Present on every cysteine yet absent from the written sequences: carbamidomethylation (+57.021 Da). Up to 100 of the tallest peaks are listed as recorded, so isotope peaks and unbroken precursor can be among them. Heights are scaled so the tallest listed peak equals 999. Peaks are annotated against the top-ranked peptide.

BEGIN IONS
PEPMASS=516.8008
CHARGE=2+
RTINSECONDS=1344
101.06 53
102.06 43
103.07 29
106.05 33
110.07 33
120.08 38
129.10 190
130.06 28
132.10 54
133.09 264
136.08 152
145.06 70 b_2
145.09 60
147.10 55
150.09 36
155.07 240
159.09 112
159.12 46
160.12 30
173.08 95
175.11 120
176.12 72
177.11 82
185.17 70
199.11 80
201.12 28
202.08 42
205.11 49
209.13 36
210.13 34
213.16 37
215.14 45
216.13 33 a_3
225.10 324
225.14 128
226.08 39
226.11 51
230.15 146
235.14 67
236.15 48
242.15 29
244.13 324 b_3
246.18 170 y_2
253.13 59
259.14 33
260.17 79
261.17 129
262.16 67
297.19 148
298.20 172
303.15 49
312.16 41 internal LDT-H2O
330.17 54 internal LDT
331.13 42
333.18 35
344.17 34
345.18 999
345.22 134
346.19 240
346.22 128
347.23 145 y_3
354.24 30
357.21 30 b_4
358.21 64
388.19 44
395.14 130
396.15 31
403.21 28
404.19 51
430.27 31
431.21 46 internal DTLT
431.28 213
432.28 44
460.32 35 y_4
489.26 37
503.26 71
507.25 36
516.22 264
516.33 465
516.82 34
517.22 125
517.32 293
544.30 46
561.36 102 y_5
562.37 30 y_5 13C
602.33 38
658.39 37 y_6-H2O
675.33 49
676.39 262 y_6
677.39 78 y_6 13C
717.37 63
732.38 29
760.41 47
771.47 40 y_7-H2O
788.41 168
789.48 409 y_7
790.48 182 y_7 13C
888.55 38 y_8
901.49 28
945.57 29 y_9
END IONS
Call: SGVLDTLTKV, confident, 99%
Modified residues: none | Calculated mass: 1031.5863 Da | Error: +0.7 ppm | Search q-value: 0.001 | From protein: c-Myc-binding protein (MYCBP, Q99417) | Observed mass: 1031.587 Da | Specificity: one end was not made by the enzyme

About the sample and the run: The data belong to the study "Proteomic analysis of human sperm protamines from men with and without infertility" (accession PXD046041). Sample species: Homo sapiens. Experimental condition: material: sperm; extract: acid-extracted protamines, gel bands of protamine 1 and 2. The proteins were cleaved with trypsin. Instrument = Orbitrap Fusion Lumos.